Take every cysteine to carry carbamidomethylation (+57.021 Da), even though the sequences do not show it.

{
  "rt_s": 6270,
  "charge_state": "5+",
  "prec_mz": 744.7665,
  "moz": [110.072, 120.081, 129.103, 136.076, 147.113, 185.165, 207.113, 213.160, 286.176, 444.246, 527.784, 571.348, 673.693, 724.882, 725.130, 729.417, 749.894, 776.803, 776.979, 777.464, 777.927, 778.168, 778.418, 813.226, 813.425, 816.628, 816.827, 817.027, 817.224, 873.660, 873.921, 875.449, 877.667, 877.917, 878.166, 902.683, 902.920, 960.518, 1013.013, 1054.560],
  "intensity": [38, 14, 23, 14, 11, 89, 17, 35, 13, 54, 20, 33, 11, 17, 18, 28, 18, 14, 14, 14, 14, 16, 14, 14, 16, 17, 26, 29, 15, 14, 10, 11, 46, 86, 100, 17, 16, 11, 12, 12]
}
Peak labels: imm(H) at 110.07 | y1-H2O at 129.10 | imm(Y) at 136.08 | y1 at 147.11 | a2 at 185.17 | b2 at 213.16 | y4 at 444.25 | b14-H2O 2+ at 813.43
First choice: LVYADTIKDLLTHCVIQDDLDKDCSNMVPAEK
Estimated probability: 0.60

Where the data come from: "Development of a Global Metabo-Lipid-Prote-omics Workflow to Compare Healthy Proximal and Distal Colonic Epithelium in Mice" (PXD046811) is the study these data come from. The sample was prepared from Mus musculus. Digestion protease: trypsin. Instrument = Q Exactive HF-X; fragmentation = HCD.